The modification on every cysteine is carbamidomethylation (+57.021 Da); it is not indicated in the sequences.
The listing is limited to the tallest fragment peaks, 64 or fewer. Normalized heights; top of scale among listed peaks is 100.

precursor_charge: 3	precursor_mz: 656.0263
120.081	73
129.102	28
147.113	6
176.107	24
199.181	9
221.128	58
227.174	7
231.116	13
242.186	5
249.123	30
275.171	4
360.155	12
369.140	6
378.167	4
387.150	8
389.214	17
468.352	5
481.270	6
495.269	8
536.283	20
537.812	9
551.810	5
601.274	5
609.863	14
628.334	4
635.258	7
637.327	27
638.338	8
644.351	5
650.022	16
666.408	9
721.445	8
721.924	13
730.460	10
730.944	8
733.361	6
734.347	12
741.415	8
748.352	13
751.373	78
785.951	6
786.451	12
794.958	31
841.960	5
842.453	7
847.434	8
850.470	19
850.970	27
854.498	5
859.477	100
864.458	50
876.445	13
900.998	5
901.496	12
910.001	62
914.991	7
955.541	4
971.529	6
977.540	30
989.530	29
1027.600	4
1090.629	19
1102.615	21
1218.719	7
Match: FTEEQLKILINTFNQK (high)
Mods: none
Molecular formula: C90H144N22O27
Theoretical neutral mass: 1965.0571 Da
Mass error: -0.0 ppm
Matched intensity: 87%
Bond coverage: 14 of 15
Matched peaks: 147.113 = y1, 275.171 = y2, 389.214 = y3, 536.283 = y4, 637.327 = y5, 751.373 = y6, 864.458 = y7, 977.540 = y8, 1090.629 = y9, 1218.719 = y10, 609.863 = y10++, 666.408 = y11++, 794.958 = y13++, 859.477 = y14++, 910.001 = y15++, 249.123 = b2, 378.167 = b3, 748.352 = b6, 876.445 = b7, 989.530 = b8, 495.269 = b8++, 1102.615 = b9, 551.810 = b9++, 129.102 = y1-H2O, 733.361 = y6-H2O, 734.347 = y6-NH3, 847.434 = y7-NH3, 721.924 = y12-NH3++, 785.951 = y13-H2O++, 850.470 = y14-H2O++, 850.970 = y14-NH3++, 900.998 = y15-H2O++, 901.496 = y15-NH3++, 231.116 = b2-H2O, 360.155 = b3-H2O, 221.128 = a2, 650.022 = p-H2O+++, 199.181 = int(IL-CO), 227.174 = int(IL), 242.186 = int(LK), 369.140 = int(EEQ-H2O), 387.150 = int(EEQ), 468.352 = int(LKIL), 120.081 = immonium F, 786.451 = y13-H2O++ M+1

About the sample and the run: Tandem mass spectra were obtained by HCD. Origin: chemical peptide synthesis.